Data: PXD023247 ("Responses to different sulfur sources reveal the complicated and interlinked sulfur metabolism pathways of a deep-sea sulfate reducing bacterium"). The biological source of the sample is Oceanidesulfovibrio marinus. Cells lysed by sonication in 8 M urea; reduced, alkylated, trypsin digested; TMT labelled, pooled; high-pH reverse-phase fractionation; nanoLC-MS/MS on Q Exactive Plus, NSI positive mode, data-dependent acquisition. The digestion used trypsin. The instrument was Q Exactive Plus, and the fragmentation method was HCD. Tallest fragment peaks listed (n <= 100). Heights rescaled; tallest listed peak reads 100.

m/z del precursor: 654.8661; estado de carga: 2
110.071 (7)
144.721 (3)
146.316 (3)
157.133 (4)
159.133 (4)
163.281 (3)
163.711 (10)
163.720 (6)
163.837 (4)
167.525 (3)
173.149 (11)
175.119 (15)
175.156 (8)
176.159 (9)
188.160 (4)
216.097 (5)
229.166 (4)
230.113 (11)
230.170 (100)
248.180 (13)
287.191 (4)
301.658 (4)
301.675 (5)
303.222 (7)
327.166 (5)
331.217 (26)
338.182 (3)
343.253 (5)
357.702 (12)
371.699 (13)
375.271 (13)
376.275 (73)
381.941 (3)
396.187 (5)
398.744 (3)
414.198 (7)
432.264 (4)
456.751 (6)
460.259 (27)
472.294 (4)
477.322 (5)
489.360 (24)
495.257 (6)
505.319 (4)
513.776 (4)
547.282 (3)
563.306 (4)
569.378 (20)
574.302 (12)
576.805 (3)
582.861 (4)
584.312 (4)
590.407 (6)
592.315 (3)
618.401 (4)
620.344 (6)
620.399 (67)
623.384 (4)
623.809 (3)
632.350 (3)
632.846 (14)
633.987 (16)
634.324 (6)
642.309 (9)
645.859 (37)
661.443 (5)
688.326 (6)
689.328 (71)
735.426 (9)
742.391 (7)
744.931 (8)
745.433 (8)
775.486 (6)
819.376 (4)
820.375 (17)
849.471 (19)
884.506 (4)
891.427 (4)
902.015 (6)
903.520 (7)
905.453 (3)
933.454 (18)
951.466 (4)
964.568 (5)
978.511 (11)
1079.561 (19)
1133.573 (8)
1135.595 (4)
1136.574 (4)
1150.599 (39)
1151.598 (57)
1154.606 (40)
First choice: (tmt)-TENDMLK(tmt)
Reliability: 99%
Modifications: a TMT 6/10/11-plex tag on the N-terminus and a TMT 6/10/11-plex tag on K7
Calculated monoisotopic mass: 1307.7161 Da
Matched intensity: 47%
Fragment annotation:
- 230.170: whole tag
- 303.222: a1
- 331.217: b1
- 376.275: y1
- 432.264: a2
- 460.259: b2
- 489.360: y2
- 574.302: b3
- 620.399: y3
- 645.859: precursor-H2O++
- 689.328: b4
- 735.426: y4
- 820.375: b5
- 849.471: y5
- 905.453: a6
- 933.454: b6
- 978.511: y6